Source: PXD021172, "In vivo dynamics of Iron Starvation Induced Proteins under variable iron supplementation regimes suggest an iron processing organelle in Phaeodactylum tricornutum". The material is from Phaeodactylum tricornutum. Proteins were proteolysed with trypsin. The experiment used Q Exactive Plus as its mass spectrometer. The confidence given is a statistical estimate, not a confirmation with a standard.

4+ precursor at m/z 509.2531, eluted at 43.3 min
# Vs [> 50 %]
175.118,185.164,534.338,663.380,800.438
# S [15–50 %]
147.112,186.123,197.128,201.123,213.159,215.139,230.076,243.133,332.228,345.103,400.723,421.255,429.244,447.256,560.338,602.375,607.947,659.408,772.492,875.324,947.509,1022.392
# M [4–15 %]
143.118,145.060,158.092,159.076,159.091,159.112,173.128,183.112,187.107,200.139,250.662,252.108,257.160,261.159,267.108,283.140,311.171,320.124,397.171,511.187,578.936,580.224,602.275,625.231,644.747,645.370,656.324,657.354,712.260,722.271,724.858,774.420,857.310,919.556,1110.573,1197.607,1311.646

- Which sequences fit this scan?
  IVSGNDHNSYFHELFVR
Probability correct: 99%
Alternatives: none close

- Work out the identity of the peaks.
  internal-SG 145.060 | y_1-NH3 158.092 | internal-VS-CO 159.112 | y_1 175.118 | a_2 185.164 | internal-VS 187.107 | b_2 213.159 | internal-EL-CO 215.139 | internal-ND 230.076 | internal-EL 243.133 | internal-HN 252.108 | y_2-NH3 257.160 | internal-LF 261.159 | internal-HE 267.108 | y_6++ 400.723 | y_3 421.255 | y_4 534.338 | y_14+++ 578.936 | y_15+++ 607.947 | y_5-H2O 645.370 | y_10++ 656.324 | y_5 663.380 | y_11++ 724.858 | y_6 800.438 | y_7 947.509 | y_8 1110.573 | y_9 1197.607 | y_10 1311.646

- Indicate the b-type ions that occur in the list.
  b2.

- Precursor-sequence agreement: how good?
  Referenced to the computed m/z of 509.2512, the error is +3.8 ppm.

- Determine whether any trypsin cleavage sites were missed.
  No, none.

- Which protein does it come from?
  HSF-type DNA-binding domain-containing protein (PHATRDRAFT_48325, B7G6R2), residues 425 to 441.